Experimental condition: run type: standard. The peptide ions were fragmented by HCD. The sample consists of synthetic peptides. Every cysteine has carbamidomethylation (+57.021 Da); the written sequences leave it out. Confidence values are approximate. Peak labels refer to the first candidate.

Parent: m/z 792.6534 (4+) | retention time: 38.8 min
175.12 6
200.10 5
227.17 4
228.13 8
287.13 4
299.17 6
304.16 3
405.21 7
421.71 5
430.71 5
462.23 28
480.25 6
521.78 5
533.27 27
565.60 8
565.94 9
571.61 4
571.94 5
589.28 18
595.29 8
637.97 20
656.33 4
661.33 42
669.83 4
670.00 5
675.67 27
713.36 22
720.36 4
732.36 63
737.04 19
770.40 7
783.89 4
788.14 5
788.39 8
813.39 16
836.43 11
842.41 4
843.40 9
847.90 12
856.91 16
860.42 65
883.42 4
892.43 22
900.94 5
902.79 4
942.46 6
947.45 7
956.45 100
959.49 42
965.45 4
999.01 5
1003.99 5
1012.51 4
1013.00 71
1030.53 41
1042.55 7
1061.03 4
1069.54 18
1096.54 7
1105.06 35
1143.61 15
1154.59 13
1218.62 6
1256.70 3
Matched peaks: 175.12 is y1, 304.16 is y2, 405.21 is y3, 462.23 is y4, 533.27 is y5, 661.33 is y6, 732.36 is y7, 860.42 is y8, 430.71 is y8 2+, 959.49 is y9, 480.25 is y9 2+, 1030.53 is y10, 1143.61 is y11, 1256.70 is y12, 1042.55 is b8, 521.78 is b8 2+, 656.33 is b11 2+, 720.36 is b13 2+, 813.39 is b15 2+, 856.91 is b16 2+, 571.61 is b16 3+, 892.43 is b17 2+, 595.29 is b17 3+, 956.45 is b18 2+, 637.97 is b18 3+, 1013.00 is b19 2+, 675.67 is b19 3+, 1069.54 is b20 2+, 713.36 is b20 3+, 1105.06 is b21 2+, 737.04 is b21 3+, 1154.59 is b22 2+, 1218.62 is b23 2+, 902.79 is b26 3+, 287.13 is y2-NH3, 842.41 is y8-H2O, 843.40 is y8-NH3, 421.71 is y8-H2O 2+, 942.46 is y9-NH3, 1012.51 is y10-H2O, 847.90 is b16-H2O 2+, 883.42 is b17-H2O 2+, 947.45 is b18-H2O 2+, 1003.99 is b19-H2O 2+, 1061.03 is b20-NH3 2+, 1096.54 is b21-NH3 2+, 788.39 is precursor-NH3 4+, 200.10 is internal AQ, 227.17 is internal LL, 228.13 is internal VQ, 299.17 is internal AVQ, 571.94 is b16 3+ iso1
Potential peptides:
  EMTRKPWLPGDAGGESAQLLAVQAQAGTER: 99%
Mods: none
Calculated mass: 3166.5829 Da
Mass error: +0.5 ppm
Intensity explained: 91%
Backbone bonds with an ion: 18 of 29
Precursor neutral mass: 3166.584 Da
Residues the ladder does not order: E1-L8, P9-D11, A12-G13, G14-E15